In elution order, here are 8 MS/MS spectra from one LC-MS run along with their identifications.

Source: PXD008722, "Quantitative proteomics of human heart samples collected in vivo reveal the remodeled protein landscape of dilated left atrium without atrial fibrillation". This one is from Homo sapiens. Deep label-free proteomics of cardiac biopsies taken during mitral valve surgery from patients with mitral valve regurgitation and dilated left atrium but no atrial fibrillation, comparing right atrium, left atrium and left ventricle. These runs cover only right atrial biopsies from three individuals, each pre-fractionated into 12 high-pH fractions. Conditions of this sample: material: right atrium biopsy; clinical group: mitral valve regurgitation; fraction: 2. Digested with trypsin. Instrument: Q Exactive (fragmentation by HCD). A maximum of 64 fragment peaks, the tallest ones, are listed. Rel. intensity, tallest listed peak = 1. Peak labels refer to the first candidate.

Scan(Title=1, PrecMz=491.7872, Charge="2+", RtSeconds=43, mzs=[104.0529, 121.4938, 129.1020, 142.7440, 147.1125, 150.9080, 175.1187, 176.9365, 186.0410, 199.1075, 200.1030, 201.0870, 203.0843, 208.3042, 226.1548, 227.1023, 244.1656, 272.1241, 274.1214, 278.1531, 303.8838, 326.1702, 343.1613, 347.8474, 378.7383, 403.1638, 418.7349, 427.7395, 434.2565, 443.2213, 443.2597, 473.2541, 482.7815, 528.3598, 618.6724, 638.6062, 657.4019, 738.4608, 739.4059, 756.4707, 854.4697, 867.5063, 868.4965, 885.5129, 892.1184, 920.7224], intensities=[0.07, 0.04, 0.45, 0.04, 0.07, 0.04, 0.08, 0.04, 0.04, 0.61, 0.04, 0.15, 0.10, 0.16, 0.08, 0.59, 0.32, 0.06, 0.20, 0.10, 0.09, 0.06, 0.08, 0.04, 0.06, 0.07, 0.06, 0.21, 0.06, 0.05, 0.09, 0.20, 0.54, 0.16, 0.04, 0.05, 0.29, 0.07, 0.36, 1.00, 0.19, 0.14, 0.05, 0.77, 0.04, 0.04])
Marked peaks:
- y1 +K, 147.1125
- y2 +P, 244.1656
- y4 +RK, 528.3598
- y5 +E, 657.4019
- y6 +V, 756.4707
- y6^2, 378.7383
- y7 +E, 885.5129
- y7^2, 443.2597
- b2 +PE, 227.1023
- b3 +V, 326.1702
- b6 +ERK, 739.4059
- b7^2 +P, 418.7349
- y1-H2O, 129.1020
- y2-H2O, 226.1548
- y6-H2O, 738.4608
- y7-H2O, 867.5063
- y7-H2O^2, 434.2565
- a2, 199.1075
- parent-H2O^2, 482.7815
Rank 1: PEVERKPK, probability 0.99
Calculated monoisotopic mass: 981.5607 Da
Bonds covered: 6 of 7
Species: Homo sapiens
Neutral mass: 981.560 Da

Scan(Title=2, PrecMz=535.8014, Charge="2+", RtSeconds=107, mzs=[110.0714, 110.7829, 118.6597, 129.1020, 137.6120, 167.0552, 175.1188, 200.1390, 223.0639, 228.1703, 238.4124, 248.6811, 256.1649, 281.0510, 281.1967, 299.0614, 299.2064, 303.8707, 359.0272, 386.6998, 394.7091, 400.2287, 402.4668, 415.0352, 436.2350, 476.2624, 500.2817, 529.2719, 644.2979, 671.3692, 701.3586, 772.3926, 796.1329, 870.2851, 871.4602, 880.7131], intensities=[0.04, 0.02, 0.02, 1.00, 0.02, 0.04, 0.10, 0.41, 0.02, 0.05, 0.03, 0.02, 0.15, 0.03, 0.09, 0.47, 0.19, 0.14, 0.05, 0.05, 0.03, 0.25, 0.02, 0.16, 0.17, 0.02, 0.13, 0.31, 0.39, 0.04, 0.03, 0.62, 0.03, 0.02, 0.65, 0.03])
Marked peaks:
- y1 +R, 175.1188
- y3 +PQ, 400.2287
- y4 +E, 529.2719
- y5 +D, 644.2979
- y6 +K, 772.3926
- y6^2, 386.6998
- y7 +V, 871.4602
- y7^2, 436.2350
- y8^2 +K, 500.2817
- b2 +AK, 200.1390
- b3 +V, 299.2064
- b6 +KDE, 671.3692
- b3-H2O, 281.1967
- int. KV, 228.1703
Rank 1: AKVKDEPQR, probability 0.99
Calculated monoisotopic mass: 1069.5880 Da
Bonds covered: 7 of 8
Neutral mass: 1069.588 Da

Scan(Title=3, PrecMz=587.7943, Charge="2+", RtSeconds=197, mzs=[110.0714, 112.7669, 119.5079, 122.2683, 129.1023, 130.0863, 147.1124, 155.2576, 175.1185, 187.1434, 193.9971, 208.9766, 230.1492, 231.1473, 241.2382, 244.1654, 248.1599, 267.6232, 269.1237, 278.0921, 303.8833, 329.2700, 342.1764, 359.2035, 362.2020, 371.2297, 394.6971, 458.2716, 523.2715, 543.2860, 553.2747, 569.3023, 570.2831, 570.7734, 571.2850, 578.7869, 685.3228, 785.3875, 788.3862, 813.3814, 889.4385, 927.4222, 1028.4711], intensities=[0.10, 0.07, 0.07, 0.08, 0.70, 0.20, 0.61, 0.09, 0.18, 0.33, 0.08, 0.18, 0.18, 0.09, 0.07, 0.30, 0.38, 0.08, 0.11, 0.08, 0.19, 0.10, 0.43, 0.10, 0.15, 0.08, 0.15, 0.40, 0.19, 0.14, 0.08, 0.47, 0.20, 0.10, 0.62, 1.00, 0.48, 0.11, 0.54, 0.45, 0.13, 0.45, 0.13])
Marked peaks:
- y1 +K, 147.1124
- y2 +T, 248.1599
- y3 +N, 362.2020
- y8, 889.4385
- y9^2 +R, 523.2715
- b5, 571.2850
- b6 +N, 685.3228
- b7 +Q, 813.3814
- b8 +N, 927.4222
- b9 +T, 1028.4711
- y1-H2O, 129.1023
- y1-NH3, 130.0863
- y2-H2O, 230.1492
- b2-NH3, 269.1237
- b5-H2O, 553.2747
- a5, 543.2860
- a7, 785.3875
- parent-H2O^2, 578.7869
- int. VNQ, 342.1764
Rank 1: ERDAVNQNTK, probability 0.99
Calculated monoisotopic mass: 1173.5738 Da
Bonds covered: 7 of 9
Species: Homo sapiens
Neutral mass: 1173.574 Da

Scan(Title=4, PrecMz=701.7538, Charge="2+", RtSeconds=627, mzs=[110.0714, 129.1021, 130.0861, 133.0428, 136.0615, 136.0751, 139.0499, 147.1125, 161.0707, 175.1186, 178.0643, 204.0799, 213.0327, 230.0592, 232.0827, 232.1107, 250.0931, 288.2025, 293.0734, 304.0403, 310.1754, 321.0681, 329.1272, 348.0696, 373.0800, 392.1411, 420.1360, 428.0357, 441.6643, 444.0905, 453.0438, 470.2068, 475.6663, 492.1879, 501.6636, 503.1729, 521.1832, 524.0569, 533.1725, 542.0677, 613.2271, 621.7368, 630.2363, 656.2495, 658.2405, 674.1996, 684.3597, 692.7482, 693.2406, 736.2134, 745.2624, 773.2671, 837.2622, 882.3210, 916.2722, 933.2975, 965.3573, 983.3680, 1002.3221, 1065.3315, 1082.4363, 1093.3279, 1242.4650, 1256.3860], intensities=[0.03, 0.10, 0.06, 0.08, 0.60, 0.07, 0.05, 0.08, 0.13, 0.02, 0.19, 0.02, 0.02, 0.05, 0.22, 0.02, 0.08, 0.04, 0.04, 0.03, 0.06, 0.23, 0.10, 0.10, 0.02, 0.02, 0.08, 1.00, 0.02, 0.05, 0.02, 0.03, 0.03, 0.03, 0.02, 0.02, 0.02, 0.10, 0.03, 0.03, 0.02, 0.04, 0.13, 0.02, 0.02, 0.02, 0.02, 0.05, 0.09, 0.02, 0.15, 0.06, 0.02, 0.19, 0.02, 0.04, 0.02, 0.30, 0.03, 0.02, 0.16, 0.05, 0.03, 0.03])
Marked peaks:
- y1 +K, 147.1125
- y2 +Y, 310.1754
- y3 +C[Carbamidomethyl], 470.2068
- y4 +C[Carbamidomethyl], 630.2363
- y5 +D, 745.2624
- y6 +H, 882.3210
- y6^2, 441.6643
- y7 +T, 983.3680
- y7^2, 492.1879
- y8 +V, 1082.4363
- y9 +C[Carbamidomethyl], 1242.4650
- y9^2, 621.7368
- b2 +C[Carbamidomethyl]C[Carbamidomethyl], 321.0681
- b3 +V, 420.1360
- b4 +T, 521.1832
- b5 +H, 658.2405
- b6 +D, 773.2671
- b7 +C[Carbamidomethyl], 933.2975
- b8 +C[Carbamidomethyl], 1093.3279
- b9 +Y, 1256.3860
- y1-H2O, 129.1021
- y1-NH3, 130.0861
- y7-H2O, 965.3573
- y9-NH3^2, 613.2271
- b4-H2O, 503.1729
- a1, 133.0428
- a2, 293.0734
- a3, 392.1411
- a8, 1065.3315
- parent-H2O^2, 692.7482
- parent-NH3^2, 693.2406
- immonium H, 110.0714
- immonium Y, 136.0751
Rank 1: C[Carbamidomethyl]C[Carbamidomethyl]VTHDC[Carbamidomethyl]C[Carbamidomethyl]YK, probability 0.99
Calculated monoisotopic mass: 1401.4934 Da
Bonds covered: 9 of 9
Species: Homo sapiens
Neutral mass: 1401.493 Da

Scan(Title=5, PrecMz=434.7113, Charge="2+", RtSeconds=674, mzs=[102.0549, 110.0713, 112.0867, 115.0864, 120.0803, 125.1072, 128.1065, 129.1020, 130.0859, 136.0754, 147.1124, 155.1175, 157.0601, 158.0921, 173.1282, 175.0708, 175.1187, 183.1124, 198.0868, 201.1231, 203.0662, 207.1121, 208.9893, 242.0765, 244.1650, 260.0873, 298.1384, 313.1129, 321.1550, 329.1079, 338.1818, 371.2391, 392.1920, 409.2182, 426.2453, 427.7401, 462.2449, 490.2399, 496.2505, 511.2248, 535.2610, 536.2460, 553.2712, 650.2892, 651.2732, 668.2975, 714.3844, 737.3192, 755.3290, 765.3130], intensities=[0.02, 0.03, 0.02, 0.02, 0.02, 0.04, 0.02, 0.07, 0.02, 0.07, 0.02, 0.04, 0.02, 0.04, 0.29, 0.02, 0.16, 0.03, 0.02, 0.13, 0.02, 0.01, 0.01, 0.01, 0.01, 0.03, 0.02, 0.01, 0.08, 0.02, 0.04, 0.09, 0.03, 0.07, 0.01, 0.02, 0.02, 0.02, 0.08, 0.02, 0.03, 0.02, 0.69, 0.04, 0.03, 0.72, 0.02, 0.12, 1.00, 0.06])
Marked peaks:
- y1 +R, 175.1187
- y2 +Y, 338.1818
- y3 +A, 409.2182
- y4 +S, 496.2505
- y5 +G, 553.2712
- y6 +D, 668.2975
- y7 +S, 755.3290
- b2 +LS, 201.1231
- y1-NH3, 158.0921
- y2-NH3, 321.1550
- y3-NH3, 392.1920
- y5-H2O, 535.2610
- y5-NH3, 536.2460
- y6-H2O, 650.2892
- y6-NH3, 651.2732
- y7-H2O, 737.3192
- b2-H2O, 183.1124
- b3-H2O, 298.1384
- a2, 173.1282
- int. SD-CO, 175.0708
- int. SD, 203.0662
- int. SDG-H2O, 242.0765
- int. SDG, 260.0873
- immonium R-NH3, 112.0867
- immonium Y, 136.0754
Rank 1: LSDGSAYR, probability 0.99
Calculated monoisotopic mass: 867.4086 Da
Bonds covered: 7 of 7
Species: Homo sapiens
Neutral mass: 867.408 Da

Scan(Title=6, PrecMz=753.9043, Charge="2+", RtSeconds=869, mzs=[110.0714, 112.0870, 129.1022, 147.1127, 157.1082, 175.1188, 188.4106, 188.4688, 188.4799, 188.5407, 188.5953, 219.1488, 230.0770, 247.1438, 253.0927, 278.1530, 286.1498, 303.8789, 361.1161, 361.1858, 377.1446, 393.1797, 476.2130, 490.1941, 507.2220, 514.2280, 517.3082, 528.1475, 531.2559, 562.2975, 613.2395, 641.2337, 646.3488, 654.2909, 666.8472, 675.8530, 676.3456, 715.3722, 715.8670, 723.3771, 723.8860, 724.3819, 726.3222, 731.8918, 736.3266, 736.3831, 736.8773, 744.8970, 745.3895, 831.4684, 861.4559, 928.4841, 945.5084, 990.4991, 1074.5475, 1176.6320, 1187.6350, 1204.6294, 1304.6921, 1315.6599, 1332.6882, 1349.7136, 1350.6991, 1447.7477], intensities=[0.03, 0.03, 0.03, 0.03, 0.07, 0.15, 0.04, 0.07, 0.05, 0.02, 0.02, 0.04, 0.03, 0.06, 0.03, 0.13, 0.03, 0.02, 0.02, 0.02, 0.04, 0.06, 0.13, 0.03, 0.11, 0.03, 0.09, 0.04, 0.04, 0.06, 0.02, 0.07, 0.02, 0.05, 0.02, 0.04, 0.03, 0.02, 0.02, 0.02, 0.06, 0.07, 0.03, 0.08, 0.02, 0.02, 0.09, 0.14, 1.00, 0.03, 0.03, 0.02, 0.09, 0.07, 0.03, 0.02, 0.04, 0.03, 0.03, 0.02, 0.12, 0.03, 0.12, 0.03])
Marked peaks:
- y1 +R, 175.1188
- y4 +TLQ, 517.3082
- y5 +E, 646.3488
- y7 +GK, 831.4684
- y8 +N, 945.5084
- y9 +E, 1074.5475
- y10 +L, 1187.6350
- y11 +Y, 1350.6991
- y11^2, 675.8530
- b4, 562.2975
- b5 +N, 676.3456
- b7 +GK, 861.4559
- b8 +E, 990.4991
- b10 +TL, 1204.6294
- b11 +Q, 1332.6882
- b11^2, 666.8472
- y1-H2O, 157.1082
- y2-NH3, 286.1498
- y8-NH3, 928.4841
- b11-NH3, 1315.6599
- a10, 1176.6320
- a11, 1304.6921
- parent-H2O^2, 744.8970
- parent-NH3^2, 745.3895
- immonium R-NH3, 112.0870
Rank 1: RYLENGKETLQR, probability 0.99
Calculated monoisotopic mass: 1505.7950 Da
Bonds covered: 9 of 11
Neutral mass: 1505.794 Da

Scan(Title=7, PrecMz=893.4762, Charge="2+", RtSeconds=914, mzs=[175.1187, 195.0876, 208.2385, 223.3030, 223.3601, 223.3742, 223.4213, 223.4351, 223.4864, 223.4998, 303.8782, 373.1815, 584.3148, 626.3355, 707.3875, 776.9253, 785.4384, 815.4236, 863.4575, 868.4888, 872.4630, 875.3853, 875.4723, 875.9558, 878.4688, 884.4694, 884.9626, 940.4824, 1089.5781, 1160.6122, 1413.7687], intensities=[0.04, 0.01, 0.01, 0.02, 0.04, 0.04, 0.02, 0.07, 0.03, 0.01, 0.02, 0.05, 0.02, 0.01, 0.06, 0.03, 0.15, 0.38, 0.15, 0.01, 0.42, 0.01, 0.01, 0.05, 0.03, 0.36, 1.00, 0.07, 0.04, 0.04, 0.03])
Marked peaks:
- y1 +R, 175.1187
- y12, 1089.5781
- y13 +A, 1160.6122
- y15 +PR, 1413.7687
- y15^2, 707.3875
- y16^2 +R, 785.4384
- b3 +SER, 373.1815
- b5 +PR, 626.3355
- y16-NH3^2, 776.9253
- parent-H2O^2, 884.4694
- parent-NH3^2, 884.9626
Rank 1: SERPRAPGPQAGPGPGVR, probability 0.90
Calculated monoisotopic mass: 1784.9394 Da
Bonds covered: 5 of 17
Species: Homo sapiens
Neutral mass: 1784.938 Da

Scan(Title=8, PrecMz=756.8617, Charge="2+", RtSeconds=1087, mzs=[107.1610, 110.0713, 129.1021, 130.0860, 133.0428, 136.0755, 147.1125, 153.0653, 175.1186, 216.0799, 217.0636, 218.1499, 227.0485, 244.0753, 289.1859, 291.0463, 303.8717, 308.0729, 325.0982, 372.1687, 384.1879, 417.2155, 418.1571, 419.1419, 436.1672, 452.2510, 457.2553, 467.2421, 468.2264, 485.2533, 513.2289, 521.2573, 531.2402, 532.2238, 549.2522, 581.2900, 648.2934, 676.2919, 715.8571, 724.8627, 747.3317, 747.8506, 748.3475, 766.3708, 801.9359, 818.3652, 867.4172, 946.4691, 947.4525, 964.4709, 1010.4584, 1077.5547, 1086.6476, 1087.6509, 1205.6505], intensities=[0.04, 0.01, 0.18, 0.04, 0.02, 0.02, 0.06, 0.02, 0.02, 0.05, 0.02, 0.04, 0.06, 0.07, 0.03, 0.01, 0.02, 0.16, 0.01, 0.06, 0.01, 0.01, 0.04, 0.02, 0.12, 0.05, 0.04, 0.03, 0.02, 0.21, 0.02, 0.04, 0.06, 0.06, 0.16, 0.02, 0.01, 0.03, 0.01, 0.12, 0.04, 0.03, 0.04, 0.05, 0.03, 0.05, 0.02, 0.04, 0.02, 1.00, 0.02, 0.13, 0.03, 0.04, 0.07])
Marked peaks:
- y1 +K, 147.1125
- y2 +A, 218.1499
- y3 +A, 289.1859
- y4 +Y, 452.2510
- y5 +E, 581.2900
- y7 +GQ, 766.3708
- y8 +T, 867.4172
- y9 +P, 964.4709
- y10 +I, 1077.5547
- y11 +K, 1205.6505
- b2 +C[Carbamidomethyl]M[Oxidation], 308.0729
- b3 +K, 436.1672
- b4 +I, 549.2522
- b9^2, 531.2402
- b11^2 +YA, 648.2934
- y1-H2O, 129.1021
- y1-NH3, 130.0860
- y9-H2O, 946.4691
- y9-NH3, 947.4525
- b2-CH4SO, 244.0753
- b3-CH4SO, 372.1687
- b3-H2O, 418.1571
- b3-NH3, 419.1419
- b4-CH4SO, 485.2533
- b4-NH3, 532.2238
- a1, 133.0428
- a4, 521.2573
- parent-CH4SO^2, 724.8627
- parent-H2O^2, 747.8506
- parent-NH3^2, 748.3475
- int. PTGQ, 384.1879
- int. PTGQE, 513.2289
- int. PTGQEY, 676.2919
- immonium Y, 136.0755
Rank 1: C[Carbamidomethyl]M[Oxidation]KIPTGQEYAAK, probability 0.99
Calculated monoisotopic mass: 1511.7112 Da
Bonds covered: 10 of 12
Species: Homo sapiens
Neutral mass: 1511.709 Da